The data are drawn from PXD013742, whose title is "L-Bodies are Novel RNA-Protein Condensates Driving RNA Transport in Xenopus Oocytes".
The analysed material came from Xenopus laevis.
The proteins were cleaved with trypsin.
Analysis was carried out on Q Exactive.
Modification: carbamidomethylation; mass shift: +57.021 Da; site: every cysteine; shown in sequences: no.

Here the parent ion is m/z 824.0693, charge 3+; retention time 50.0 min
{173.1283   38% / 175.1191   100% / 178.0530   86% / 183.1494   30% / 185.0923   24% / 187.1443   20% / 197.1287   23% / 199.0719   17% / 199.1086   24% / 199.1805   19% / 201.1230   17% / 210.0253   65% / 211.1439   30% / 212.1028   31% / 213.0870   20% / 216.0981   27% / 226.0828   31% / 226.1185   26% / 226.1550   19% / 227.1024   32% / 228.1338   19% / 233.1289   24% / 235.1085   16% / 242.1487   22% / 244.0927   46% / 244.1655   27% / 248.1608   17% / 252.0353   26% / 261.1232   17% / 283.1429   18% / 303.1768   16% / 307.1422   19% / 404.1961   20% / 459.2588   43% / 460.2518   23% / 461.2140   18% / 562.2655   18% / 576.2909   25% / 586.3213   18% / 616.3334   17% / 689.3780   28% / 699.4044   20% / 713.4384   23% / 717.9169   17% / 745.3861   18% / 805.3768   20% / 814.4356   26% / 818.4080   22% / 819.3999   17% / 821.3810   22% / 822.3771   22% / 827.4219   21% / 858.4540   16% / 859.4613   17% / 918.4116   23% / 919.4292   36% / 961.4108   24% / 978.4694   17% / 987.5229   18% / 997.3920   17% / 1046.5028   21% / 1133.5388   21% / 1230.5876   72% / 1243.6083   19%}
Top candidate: ANNEQCPSLLLPSNNELCLQR
Posterior probability: 0.90
Molecular formula: C101H168N32O36S2 | Calculated mass: 2469.1740 Da | Error: +4.9 ppm | Matched intensity: 18% | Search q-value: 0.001
Matched peaks:
{173.1283   38% ? / 175.1191   100% y1 / 178.0530   86% ? / 183.1494   30% ? / 185.0923   24% ? / 187.1443   20% ? / 197.1287   23% ? / 199.0719   17% ? / 199.1086   24% ? / 199.1805   19% ? / 201.1230   17% ? / 210.0253   65% ? / 211.1439   30% ? / 212.1028   31% ? / 213.0870   20% ? / 216.0981   27% ? / 226.0828   31% ? / 226.1185   26% ? / 226.1550   19% ? / 227.1024   32% ? / 228.1338   19% ? / 233.1289   24% ? / 235.1085   16% ? / 242.1487   22% ? / 244.0927   46% ? / 244.1655   27% ? / 248.1608   17% ? / 252.0353   26% ? / 261.1232   17% ? / 283.1429   18% ? / 303.1768   16% y2 / 307.1422   19% ? / 404.1961   20% ? / 459.2588   43% ? / 460.2518   23% ? / 461.2140   18% ? / 562.2655   18% ? / 576.2909   25% y4 / 586.3213   18% ? / 616.3334   17% ? / 689.3780   28% y5 / 699.4044   20% ? / 713.4384   23% ? / 717.9169   17% ? / 745.3861   18% ? / 805.3768   20% ? / 814.4356   26% ? / 818.4080   22% ? / 819.3999   17% ? / 821.3810   22% ? / 822.3771   22% ? / 827.4219   21% ? / 858.4540   16% ? / 859.4613   17% ? / 918.4116   23% ? / 919.4292   36% ? / 961.4108   24% ? / 978.4694   17% ? / 987.5229   18% ? / 997.3920   17% b9-NH3 / 1046.5028   21% y8 / 1133.5388   21% y9 / 1230.5876   72% y10 / 1243.6083   19% ?}